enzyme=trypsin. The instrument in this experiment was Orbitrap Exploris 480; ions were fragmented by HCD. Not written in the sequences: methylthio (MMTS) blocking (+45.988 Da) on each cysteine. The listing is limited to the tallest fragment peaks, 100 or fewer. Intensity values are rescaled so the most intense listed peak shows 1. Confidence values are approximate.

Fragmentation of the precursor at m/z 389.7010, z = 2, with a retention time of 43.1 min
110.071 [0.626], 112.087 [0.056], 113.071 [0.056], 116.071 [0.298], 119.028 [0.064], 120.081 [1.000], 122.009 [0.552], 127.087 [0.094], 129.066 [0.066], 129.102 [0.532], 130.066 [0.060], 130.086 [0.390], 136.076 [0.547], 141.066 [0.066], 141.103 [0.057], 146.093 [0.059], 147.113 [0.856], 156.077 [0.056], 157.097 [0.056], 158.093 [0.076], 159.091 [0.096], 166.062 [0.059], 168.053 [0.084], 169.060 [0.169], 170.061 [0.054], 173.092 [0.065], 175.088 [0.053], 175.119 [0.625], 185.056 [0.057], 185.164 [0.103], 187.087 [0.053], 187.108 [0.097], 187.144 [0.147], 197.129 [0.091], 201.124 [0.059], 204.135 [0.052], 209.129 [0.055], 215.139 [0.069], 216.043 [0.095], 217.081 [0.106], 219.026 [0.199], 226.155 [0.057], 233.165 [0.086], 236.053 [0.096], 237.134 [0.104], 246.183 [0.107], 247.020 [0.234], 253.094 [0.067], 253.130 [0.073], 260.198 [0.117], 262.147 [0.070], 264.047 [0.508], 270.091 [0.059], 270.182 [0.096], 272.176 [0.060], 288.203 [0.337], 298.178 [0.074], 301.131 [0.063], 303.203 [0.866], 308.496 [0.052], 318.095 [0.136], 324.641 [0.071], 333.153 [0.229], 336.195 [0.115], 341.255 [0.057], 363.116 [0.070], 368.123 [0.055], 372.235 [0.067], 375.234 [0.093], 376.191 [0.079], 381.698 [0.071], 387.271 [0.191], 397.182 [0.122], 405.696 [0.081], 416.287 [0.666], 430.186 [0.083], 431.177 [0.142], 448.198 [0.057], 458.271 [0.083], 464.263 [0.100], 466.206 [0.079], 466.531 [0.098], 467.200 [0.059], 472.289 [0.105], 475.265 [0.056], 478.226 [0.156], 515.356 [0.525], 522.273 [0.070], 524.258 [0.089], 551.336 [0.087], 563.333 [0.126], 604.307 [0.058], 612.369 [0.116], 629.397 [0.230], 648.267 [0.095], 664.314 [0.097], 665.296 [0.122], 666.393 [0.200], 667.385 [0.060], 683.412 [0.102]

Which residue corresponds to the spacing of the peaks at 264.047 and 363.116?
Here the gap is 99.069, a match for valine (V) with its residue mass of 99.068.

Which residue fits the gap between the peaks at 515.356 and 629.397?
Measured gap 114.041 versus residue mass 114.043: a match to asparagine (N).

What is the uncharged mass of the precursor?
The calculation (m/z − 1.00728) × 2 returns 777.387 Da.

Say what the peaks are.
y1 = 147.113 | y2 = 246.183 | y3 = 303.203 | y4 = 416.287 | y5 = 515.356 | y6 = 629.397 | b2 = 264.047 | b3 = 363.116 | y1-H2O = 129.102 | y1-NH3 = 130.086 | y6-NH3 = 612.369 | b2-NH3 = 247.020 | a1 = 122.009 | a2 = 236.053 | internal VIG = 270.182

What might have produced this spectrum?
CNVIGVK
Confidence: 99%

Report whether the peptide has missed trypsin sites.
There are none.